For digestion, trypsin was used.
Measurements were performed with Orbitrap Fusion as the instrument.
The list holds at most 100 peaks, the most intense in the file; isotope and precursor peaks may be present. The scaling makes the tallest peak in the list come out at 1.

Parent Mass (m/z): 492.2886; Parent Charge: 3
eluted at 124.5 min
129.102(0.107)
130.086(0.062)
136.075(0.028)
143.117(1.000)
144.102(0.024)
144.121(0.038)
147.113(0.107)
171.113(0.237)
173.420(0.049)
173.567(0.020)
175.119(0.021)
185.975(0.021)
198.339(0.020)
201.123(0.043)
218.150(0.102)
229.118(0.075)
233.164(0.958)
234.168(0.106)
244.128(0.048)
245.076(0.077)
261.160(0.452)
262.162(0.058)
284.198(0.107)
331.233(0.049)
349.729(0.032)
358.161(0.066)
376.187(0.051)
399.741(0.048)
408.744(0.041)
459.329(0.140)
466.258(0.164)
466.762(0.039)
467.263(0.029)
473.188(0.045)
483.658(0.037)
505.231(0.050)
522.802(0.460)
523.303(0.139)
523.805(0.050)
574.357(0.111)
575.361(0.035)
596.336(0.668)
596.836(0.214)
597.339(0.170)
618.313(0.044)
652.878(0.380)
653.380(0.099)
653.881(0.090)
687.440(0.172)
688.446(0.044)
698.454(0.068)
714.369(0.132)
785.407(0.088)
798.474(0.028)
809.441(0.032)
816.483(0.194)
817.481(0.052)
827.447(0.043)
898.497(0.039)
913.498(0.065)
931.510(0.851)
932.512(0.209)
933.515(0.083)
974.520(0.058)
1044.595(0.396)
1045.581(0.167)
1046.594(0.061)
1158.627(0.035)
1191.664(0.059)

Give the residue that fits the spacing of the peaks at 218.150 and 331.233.
It works out to 113.083, which fits leucine or isoleucine (L/I) (residue mass 113.084).

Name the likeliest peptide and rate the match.
1. GIIFIDEIDKIAK (99%)

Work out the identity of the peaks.
129.102 y1-H2O, 130.086 y1-NH3, 143.117 a2, 144.121 a2 M+1, 147.113 y1, 171.113 b2, 201.123 y2-NH3, 218.150 y2, 229.118 int. ID, 233.164 int. IF-CO, 234.168 int. IF-CO M+1, 244.128 int. DK, 245.076 int. DE, 261.160 int. IF, 262.162 int. IF M+1, 284.198 b3, 331.233 y3, 358.161 int. IDE, 376.187 int. FID, 399.741 y7-H2O^2+, 408.744 y7^2+, 459.329 y4, 466.258 y8^2+, 466.762 y8^2+ M+1, 467.263 y8^2+ M+2, 473.188 int. DEID, 505.231 int. FIDE, 522.802 y9^2+, 523.303 y9^2+ M+1, 523.805 y9^2+ M+2, 574.357 y5, 575.361 y5 M+1, 596.336 y10^2+, 596.836 y10^2+ M+1, 597.339 y10^2+ M+2, 652.878 y11^2+, 653.380 y11^2+ M+1, 653.881 y11^2+ M+2, 687.440 y6, 688.446 y6 M+1, 798.474 y7-H2O, 816.483 y7, 817.481 y7 M+1, 913.498 y8-H2O, 931.510 y8, 932.512 y8 M+1, 933.515 y8 M+2, 1044.595 y9, 1191.664 y10

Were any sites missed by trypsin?
n = 1; after K10.

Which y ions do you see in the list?
y1, y2, y3, y4, y5, y6, y7, y8, y9, y10 and y11.

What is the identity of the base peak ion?
At m/z 143.117: a2, corresponding to the first 2 residues (GI), charge 1+, minus CO.